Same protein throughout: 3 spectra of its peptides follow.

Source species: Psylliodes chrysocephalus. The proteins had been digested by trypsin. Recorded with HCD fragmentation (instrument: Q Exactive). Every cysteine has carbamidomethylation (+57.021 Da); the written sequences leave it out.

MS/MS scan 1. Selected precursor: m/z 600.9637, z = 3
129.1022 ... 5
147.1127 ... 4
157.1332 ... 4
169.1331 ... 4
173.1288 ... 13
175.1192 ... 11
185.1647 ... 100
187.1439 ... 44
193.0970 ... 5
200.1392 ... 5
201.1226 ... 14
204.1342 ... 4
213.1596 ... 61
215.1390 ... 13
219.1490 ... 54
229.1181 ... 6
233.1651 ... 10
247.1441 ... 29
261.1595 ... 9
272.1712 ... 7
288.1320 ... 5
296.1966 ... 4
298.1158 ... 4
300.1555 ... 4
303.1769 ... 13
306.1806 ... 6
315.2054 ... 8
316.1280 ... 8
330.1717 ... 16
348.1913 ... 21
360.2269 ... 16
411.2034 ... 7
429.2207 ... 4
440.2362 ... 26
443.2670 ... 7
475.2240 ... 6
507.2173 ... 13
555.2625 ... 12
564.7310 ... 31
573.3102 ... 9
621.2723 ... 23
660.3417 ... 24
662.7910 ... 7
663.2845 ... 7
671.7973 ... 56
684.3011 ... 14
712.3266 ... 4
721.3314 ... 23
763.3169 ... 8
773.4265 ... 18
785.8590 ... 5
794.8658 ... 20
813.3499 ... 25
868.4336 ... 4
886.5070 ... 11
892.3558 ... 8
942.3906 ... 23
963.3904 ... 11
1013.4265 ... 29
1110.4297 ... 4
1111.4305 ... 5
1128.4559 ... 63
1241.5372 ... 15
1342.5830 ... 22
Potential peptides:
* VLFVTIDAEEEDHQR (confident, 99%)
Peaks accounted for:
129.1022 ... 5 [?]
147.1127 ... 4 [?]
157.1332 ... 4 [?]
169.1331 ... 4 [?]
173.1288 ... 13 [VT-CO internal]
175.1192 ... 11 [y1]
185.1647 ... 100 [a2]
187.1439 ... 44 [TI-CO internal]
193.0970 ... 5 [?]
200.1392 ... 5 [?]
201.1226 ... 14 [VT internal]
204.1342 ... 4 [?]
213.1596 ... 61 [b2]
215.1390 ... 13 [TI internal]
219.1490 ... 54 [FV-CO internal]
229.1181 ... 6 [ID internal]
233.1651 ... 10 [LF-CO internal]
247.1441 ... 29 [FV internal]
261.1595 ... 9 [LF internal]
272.1712 ... 7 [?]
288.1320 ... 5 [?]
296.1966 ... 4 [?]
298.1158 ... 4 [?]
300.1555 ... 4 [IDA internal]
303.1769 ... 13 [y2]
306.1806 ... 6 [?]
315.2054 ... 8 [?]
316.1280 ... 8 [?]
330.1717 ... 16 [?]
348.1913 ... 21 [FVT internal]
360.2269 ... 16 [b3]
411.2034 ... 7 [?]
429.2207 ... 4 [?]
440.2362 ... 26 [y3]
443.2670 ... 7 [?]
475.2240 ... 6 [?]
507.2173 ... 13 [y8++]
555.2625 ... 12 [y4]
564.7310 ... 31 [y9++]
573.3102 ... 9 [?]
621.2723 ... 23 [y10++]
660.3417 ... 24 [?]
662.7910 ... 7 [y11-H2O++]
663.2845 ... 7 [y11-NH3++]
671.7973 ... 56 [y11++]
684.3011 ... 14 [y5]
712.3266 ... 4 [y12-H2O++]
721.3314 ... 23 [y12++]
763.3169 ... 8 [?]
773.4265 ... 18 [?]
785.8590 ... 5 [y13-H2O++]
794.8658 ... 20 [y13++]
813.3499 ... 25 [y6]
868.4336 ... 4 [?]
886.5070 ... 11 [?]
892.3558 ... 8 [?]
942.3906 ... 23 [y7]
963.3904 ... 11 [?]
1013.4265 ... 29 [y8]
1110.4297 ... 4 [?]
1111.4305 ... 5 [y9-NH3]
1128.4559 ... 63 [y9]
1241.5372 ... 15 [y10]
1342.5830 ... 22 [y11]
Likely co-fragmented peptide: LASIVEQVAECQNEGR (3+, m/z 601.63): 475.2240 (y4) | 763.3169 (y6) | 892.3558 (y7) | 963.3904 (y8)

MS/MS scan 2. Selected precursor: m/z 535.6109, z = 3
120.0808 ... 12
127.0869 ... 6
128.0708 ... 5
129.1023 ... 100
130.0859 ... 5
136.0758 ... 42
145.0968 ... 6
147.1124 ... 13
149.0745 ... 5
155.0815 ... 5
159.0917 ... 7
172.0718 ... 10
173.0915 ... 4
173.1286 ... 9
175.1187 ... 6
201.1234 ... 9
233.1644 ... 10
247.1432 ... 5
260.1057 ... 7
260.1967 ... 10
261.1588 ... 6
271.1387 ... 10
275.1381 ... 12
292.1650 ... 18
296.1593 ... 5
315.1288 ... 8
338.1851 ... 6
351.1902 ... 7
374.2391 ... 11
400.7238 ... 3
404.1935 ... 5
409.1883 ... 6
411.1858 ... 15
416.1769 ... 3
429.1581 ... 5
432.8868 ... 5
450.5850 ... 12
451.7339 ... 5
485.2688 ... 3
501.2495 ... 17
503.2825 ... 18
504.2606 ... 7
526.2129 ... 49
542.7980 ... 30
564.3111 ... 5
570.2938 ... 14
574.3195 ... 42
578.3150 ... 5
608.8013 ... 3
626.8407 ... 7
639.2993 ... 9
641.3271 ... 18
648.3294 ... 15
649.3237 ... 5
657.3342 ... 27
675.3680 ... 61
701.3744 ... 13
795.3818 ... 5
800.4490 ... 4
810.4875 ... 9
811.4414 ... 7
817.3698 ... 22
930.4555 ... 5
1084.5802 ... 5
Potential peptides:
* YKPPTDDLTAENLK (confident, 99%)
Peaks accounted for:
120.0808 ... 12 [?]
127.0869 ... 6 [?]
128.0708 ... 5 [?]
129.1023 ... 100 [y1-H2O]
130.0859 ... 5 [y1-NH3]
136.0758 ... 42 [immonium Y]
145.0968 ... 6 [TA-CO internal]
147.1124 ... 13 [y1]
149.0745 ... 5 [?]
155.0815 ... 5 [TA-H2O internal]
159.0917 ... 7 [?]
172.0718 ... 10 [?]
173.0915 ... 4 [TA internal]
173.1286 ... 9 [?]
175.1187 ... 6 [?]
201.1234 ... 9 [?]
233.1644 ... 10 [?]
247.1432 ... 5 [?]
260.1057 ... 7 [?]
260.1967 ... 10 [y2]
261.1588 ... 6 [?]
271.1387 ... 10 [?]
275.1381 ... 12 [b2-NH3]
292.1650 ... 18 [b2]
296.1593 ... 5 [PPT internal]
315.1288 ... 8 [AEN internal]
338.1851 ... 6 [y6++]
351.1902 ... 7 [?]
374.2391 ... 11 [y3]
400.7238 ... 3 [?]
404.1935 ... 5 [?]
409.1883 ... 6 [b7++]
411.1858 ... 15 [PPTD internal]
416.1769 ... 3 [TAEN internal]
429.1581 ... 5 [PTDD internal]
432.8868 ... 5 [?]
450.5850 ... 12 [?]
451.7339 ... 5 [?]
485.2688 ... 3 [y4-H2O]
501.2495 ... 17 [?]
503.2825 ... 18 [y4]
504.2606 ... 7 [?]
526.2129 ... 49 [PPTDD internal]
542.7980 ... 30 [?]
564.3111 ... 5 [?]
570.2938 ... 14 [b5-NH3]
574.3195 ... 42 [y5]
578.3150 ... 5 [?]
608.8013 ... 3 [y11++]
626.8407 ... 7 [?]
639.2993 ... 9 [PPTDDL internal]
641.3271 ... 18 [?]
648.3294 ... 15 [y12-H2O++]
649.3237 ... 5 [?]
657.3342 ... 27 [y12++]
675.3680 ... 61 [y6]
701.3744 ... 13 [?]
795.3818 ... 5 [?]
800.4490 ... 4 [?]
810.4875 ... 9 [?]
811.4414 ... 7 [?]
817.3698 ... 22 [b7]
930.4555 ... 5 [b8]
1084.5802 ... 5 [?]

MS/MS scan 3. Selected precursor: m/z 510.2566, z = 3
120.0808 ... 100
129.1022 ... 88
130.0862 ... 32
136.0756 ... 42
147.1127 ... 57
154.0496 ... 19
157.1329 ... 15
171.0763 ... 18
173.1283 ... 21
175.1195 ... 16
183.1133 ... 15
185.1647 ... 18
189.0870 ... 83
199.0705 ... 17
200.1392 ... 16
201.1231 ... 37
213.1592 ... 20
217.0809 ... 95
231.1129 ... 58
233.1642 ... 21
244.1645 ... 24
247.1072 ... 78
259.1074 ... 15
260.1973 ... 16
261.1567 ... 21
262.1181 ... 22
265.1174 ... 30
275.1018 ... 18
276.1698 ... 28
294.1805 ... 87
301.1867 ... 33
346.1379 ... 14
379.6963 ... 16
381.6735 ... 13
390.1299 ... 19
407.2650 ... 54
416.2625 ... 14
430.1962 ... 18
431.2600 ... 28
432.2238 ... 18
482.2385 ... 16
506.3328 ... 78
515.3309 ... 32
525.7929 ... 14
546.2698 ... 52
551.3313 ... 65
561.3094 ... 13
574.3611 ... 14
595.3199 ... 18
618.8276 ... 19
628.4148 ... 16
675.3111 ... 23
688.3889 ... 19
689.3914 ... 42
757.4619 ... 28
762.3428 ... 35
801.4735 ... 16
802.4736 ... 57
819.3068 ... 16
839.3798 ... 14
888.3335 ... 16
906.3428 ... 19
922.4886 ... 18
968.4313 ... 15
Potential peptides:
* EYDAKDDSVVLFK (confident, 99%)
Peaks accounted for:
120.0808 ... 100 [immonium F]
129.1022 ... 88 [y1-H2O]
130.0862 ... 32 [y1-NH3]
136.0756 ... 42 [immonium Y]
147.1127 ... 57 [y1]
154.0496 ... 19 [?]
157.1329 ... 15 [?]
171.0763 ... 18 [?]
173.1283 ... 21 [?]
175.1195 ... 16 [?]
183.1133 ... 15 [?]
185.1647 ... 18 [?]
189.0870 ... 83 [?]
199.0705 ... 17 [?]
200.1392 ... 16 [?]
201.1231 ... 37 [?]
213.1592 ... 20 [?]
217.0809 ... 95 [?]
231.1129 ... 58 [?]
233.1642 ... 21 [?]
244.1645 ... 24 [?]
247.1072 ... 78 [?]
259.1074 ... 15 [?]
260.1973 ... 16 [?]
261.1567 ... 21 [?]
262.1181 ... 22 [?]
265.1174 ... 30 [a2]
275.1018 ... 18 [b2-H2O]
276.1698 ... 28 [y2-H2O]
294.1805 ... 87 [y2]
301.1867 ... 33 [?]
346.1379 ... 14 [?]
379.6963 ... 16 [?]
381.6735 ... 13 [?]
390.1299 ... 19 [b3-H2O]
407.2650 ... 54 [y3]
416.2625 ... 14 [?]
430.1962 ... 18 [DAKD internal]
431.2600 ... 28 [?]
432.2238 ... 18 [?]
482.2385 ... 16 [?]
506.3328 ... 78 [y4]
515.3309 ... 32 [?]
525.7929 ... 14 [y9++]
546.2698 ... 52 [?]
551.3313 ... 65 [?]
561.3094 ... 13 [y10++]
574.3611 ... 14 [?]
595.3199 ... 18 [?]
618.8276 ... 19 [y11++]
628.4148 ... 16 [?]
675.3111 ... 23 [?]
688.3889 ... 19 [?]
689.3914 ... 42 [?]
757.4619 ... 28 [?]
762.3428 ... 35 [?]
801.4735 ... 16 [?]
802.4736 ... 57 [?]
819.3068 ... 16 [b7-H2O]
839.3798 ... 14 [?]
888.3335 ... 16 [?]
906.3428 ... 19 [b8-H2O]
922.4886 ... 18 [y8]
968.4313 ... 15 [?]

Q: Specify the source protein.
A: Protein disulfide-isomerase (PSYICH_LOCUS9341, A0A9P0GF67).

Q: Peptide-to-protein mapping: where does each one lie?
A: EYDAKDDSVVLFK (195-207), VLFVTIDAEEEDHQR (287-301), YKPPTDDLTAENLK (328-341).

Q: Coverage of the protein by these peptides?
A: 8%, that is 42 of 498 residues.